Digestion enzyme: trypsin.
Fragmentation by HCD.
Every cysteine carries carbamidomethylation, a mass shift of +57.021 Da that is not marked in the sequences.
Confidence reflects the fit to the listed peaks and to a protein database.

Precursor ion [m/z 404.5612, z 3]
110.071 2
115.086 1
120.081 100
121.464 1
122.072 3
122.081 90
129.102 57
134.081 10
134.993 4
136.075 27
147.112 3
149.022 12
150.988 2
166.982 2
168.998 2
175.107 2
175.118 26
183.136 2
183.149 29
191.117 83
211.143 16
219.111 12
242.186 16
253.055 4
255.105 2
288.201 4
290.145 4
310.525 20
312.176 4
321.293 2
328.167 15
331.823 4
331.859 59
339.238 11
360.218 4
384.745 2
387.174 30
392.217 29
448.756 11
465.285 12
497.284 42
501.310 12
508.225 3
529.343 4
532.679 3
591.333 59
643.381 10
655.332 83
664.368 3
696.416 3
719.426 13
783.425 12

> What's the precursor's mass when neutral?
A neutral mass of 1210.662 Da follows from (m/z − 1.00728) × 3.

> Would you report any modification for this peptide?
Yes: oxidation on M7.

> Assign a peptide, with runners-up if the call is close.
AFPLKPM[Oxidation]VHR
Assignment confidence: firm

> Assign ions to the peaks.
ion	m/z
y1+	175.118
y2+	312.176
y5+	655.332
y5++	328.167
y6+	783.425
y6++	392.217
y7++	448.756
y8++	497.284
y8+++	331.859
b2+	219.111
y5-CH4SO+	591.333
y6-CH4SO+	719.426
y6-CH4SO++	360.218
y8-CH4SO++	465.285
a2+	191.117
int(PL-CO)	183.149
int(PL)	211.143
int(LK)	242.186
int(PLK)	339.238
Imm-H	110.071
Imm-F	120.081